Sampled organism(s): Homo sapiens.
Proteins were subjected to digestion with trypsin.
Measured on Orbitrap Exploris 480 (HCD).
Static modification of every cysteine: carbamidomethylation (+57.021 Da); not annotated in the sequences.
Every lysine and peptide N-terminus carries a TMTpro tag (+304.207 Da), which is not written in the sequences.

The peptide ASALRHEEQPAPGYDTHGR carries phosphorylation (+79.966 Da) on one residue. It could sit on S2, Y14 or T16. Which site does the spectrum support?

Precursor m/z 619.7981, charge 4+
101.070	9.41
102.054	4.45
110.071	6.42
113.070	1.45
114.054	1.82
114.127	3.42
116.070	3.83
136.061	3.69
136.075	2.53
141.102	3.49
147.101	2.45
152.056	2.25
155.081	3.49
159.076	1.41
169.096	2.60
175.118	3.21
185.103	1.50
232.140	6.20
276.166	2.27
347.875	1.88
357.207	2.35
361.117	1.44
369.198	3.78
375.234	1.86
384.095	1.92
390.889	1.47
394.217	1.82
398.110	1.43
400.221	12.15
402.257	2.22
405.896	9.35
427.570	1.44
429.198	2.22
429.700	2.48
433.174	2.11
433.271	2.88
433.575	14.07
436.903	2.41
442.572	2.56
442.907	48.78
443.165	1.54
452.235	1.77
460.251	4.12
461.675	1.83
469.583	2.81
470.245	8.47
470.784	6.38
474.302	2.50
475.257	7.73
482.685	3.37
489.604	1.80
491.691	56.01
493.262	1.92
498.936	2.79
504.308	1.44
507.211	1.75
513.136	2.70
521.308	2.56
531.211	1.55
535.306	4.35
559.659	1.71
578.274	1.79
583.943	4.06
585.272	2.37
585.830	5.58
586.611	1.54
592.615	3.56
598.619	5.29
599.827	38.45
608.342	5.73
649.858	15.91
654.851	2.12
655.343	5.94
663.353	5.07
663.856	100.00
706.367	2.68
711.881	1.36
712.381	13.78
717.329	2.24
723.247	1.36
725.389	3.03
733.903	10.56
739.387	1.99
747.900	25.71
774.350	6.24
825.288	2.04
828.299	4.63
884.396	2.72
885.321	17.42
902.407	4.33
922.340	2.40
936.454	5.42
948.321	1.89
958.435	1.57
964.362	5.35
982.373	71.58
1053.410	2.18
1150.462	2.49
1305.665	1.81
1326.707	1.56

The fragment evidence, y4 at 470.245 and y5 at 585.272, agrees with Y14 but not with T16. Placement on Y14 fits y8 2+ at 491.691, b9 2+ at 663.856 and y8 at 982.373; placement on S2 does not. Modified at Y14: ASALRHEEQPAPGY[Phospho]DTHGR.

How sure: almost certain, 99%
Peak annotations: imm. Q = 101.07, imm. E = 102.05, imm. H = 110.07, imm. Y = 136.08, internal-PA-CO = 141.10, internal-PG = 155.08, internal-SA = 159.08, internal-PA = 169.10, y1 = 175.12, y3 2+ = 185.10, y2 = 232.14, b7 3+ = 357.21, y3 = 369.20, internal-PGY[Phospho] = 398.11, b8 3+ = 400.22, b5 2+ = 402.26, b9 3+ = 442.91, y7 2+ = 443.17, y4-H2O = 452.24, y4 = 470.25, b6 2+ = 470.78, b10 3+ = 475.26, y8-H2O 2+ = 482.69, y8 2+ = 491.69, b11 3+ = 498.94, internal-PGY[Phospho]D = 513.14, b7 2+ = 535.31, y5 = 585.27, b8 2+ = 599.83, b9-H2O 2+ = 654.85, b9-NH3 2+ = 655.34, b9 2+ = 663.86, b10 2+ = 712.38, b11-NH3 2+ = 739.39, b11 2+ = 747.90, y6 = 828.30, y7 = 885.32, y8-H2O = 964.36, y8 = 982.37, y9 = 1053.41, y10 = 1150.46, b9 = 1326.71